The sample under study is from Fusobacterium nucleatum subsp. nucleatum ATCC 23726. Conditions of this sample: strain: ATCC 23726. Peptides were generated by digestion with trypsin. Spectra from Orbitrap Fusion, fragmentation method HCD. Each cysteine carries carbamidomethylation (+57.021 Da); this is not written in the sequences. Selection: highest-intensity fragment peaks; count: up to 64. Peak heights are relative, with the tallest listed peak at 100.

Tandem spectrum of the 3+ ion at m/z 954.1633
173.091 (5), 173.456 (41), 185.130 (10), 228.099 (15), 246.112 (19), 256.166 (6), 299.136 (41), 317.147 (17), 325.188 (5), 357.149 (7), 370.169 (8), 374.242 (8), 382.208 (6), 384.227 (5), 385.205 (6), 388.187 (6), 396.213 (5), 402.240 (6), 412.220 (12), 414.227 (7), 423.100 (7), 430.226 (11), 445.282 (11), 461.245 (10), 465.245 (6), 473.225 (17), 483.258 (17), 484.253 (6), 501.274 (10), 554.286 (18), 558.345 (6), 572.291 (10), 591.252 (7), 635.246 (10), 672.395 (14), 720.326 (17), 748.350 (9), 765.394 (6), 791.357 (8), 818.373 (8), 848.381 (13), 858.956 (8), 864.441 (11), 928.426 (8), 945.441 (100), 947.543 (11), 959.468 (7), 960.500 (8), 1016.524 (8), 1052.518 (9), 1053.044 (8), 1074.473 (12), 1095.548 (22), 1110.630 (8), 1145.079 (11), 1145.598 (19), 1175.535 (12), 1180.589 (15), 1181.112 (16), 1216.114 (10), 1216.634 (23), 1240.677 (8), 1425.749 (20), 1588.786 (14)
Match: SGTALAAVSALSDKYGEEYFKNLANLK
Posterior probability: 99%
Alternatives: n/a
Calculated monoisotopic mass: 2859.4654 Da
Mass error: +0.9 ppm
Cleavages seen: 14 of 26
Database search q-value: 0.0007
Protein match: ABC transporter, solute-binding protein (HMPREF0397_0121, D5RA86)
Residues: 183-209
Taxon: Fusobacterium nucleatum
Precursor neutral mass: 2859.468 Da
Residues the ladder does not order: S1-T3, S9-A10, L11-D13, G16-E18, Y19-K21, N22-L23, N25-K27
Matched peaks: 228.099 b(3)-18; 246.112 b(3); 256.166 internal ALA; 299.136 b(4)-18; 317.147 b(4); 374.242 y(3); 412.220 b(5)-18; 430.226 b(5); 445.282 y(4); 483.258 b(6)-18; 501.274 b(6); 554.286 b(7)-18; 672.395 y(6); 858.956 y(14)^2; 1016.524 y(17)^2; 1095.548 y(19)^2; 1110.630 y(9); 1145.079 y(20)^2; 1180.589 y(21)^2; 1216.114 y(22)^2; 1425.749 y(12); 1588.786 y(13)